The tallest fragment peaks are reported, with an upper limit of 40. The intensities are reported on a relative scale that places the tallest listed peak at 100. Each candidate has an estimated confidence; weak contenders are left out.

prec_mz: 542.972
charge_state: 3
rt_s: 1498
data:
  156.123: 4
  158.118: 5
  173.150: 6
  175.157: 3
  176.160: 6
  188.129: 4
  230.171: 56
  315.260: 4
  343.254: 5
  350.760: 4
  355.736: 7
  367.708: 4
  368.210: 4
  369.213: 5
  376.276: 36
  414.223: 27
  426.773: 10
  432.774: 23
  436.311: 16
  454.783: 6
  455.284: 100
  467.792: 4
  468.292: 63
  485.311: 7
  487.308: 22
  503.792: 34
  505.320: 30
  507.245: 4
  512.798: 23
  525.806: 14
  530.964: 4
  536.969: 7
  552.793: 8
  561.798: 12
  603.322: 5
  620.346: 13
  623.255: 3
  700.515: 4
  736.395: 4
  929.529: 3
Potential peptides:
#1 [+229.1629]-IK[+229.1629]PGDDEK[+229.1629] with a calcium ion in place of two protons (+37.947 Da); the site is not settled	90%
Source protein: Titin (Ttn, A2ASS6); Organism: Mus musculus
Fragment matches: tag ion (230.17); a(1) (315.26); b(1) (343.25); b(2)++ (350.76); y(1) (376.28); b(5)++ (485.31); y(2)-H2O (487.31); y(2) (505.32); p-H2O+++ (536.97); b(6)-H2O++ (552.79); b(6)++ (561.80); b(2) (700.52)

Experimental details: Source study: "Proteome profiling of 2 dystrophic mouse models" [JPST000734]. Sample origin: Mus musculus. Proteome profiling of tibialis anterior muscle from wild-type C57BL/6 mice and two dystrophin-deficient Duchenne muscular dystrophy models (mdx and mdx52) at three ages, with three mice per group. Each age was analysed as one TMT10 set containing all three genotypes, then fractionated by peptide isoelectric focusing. Conditions of this sample: strain: C57BL/6 background; material: tibialis anterior muscle; health: mixed: healthy and Duchenne muscular dystrophy models; time: 16 weeks of age; multiplexed genotypes: wild type, mdx, mdx52 (3 mice each); fraction: IEF fraction 63. The protease used was trypsin. For these measurements the instrument was Q Exactive and fragmentation was done by HCD.